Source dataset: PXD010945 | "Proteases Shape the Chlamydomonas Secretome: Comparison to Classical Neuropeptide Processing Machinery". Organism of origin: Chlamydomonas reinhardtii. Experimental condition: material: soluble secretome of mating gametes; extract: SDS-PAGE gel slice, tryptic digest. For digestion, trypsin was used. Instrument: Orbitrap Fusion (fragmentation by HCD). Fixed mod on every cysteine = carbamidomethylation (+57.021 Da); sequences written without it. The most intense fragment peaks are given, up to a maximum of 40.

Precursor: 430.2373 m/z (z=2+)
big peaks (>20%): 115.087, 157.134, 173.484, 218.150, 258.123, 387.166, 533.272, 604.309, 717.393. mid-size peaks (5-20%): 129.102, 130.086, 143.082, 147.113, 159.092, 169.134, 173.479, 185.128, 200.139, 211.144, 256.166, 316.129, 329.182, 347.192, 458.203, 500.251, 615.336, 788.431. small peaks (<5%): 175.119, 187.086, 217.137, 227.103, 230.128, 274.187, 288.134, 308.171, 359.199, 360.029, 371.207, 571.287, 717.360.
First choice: AAIAWEAK
Estimated confidence: very strong, 99%
Modifications: none
Elemental formula: C40H62N10O11
Mass error: +0.1 ppm
Cleavages seen: 7 of 7
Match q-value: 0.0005
Observed mass: 858.460 Da
Order taken from the database: none
Peak assignments:
* 115.087 = a2
* 129.102 = y1-H2O
* 130.086 = y1-NH3
* 143.082 = b2
* 147.113 = y1
* 157.134 = int(AI-CO)
* 159.092 = immonium W
* 185.128 = int(AI)
* 200.139 = y2-H2O
* 218.150 = y2
* 230.128 = int(AW-CO)
* 256.166 = b3
* 258.123 = int(AW)
* 288.134 = int(WE-CO)
* 316.129 = int(WE)
* 329.182 = y3-H2O
* 347.192 = y3
* 359.199 = y6²⁺
* 371.207 = int(IAW)
* 387.166 = int(AWE)
* 458.203 = int(AWEA)
* 500.251 = int(IAWE)
* 533.272 = y4
* 604.309 = y5
* 717.393 = y6
* 788.431 = y7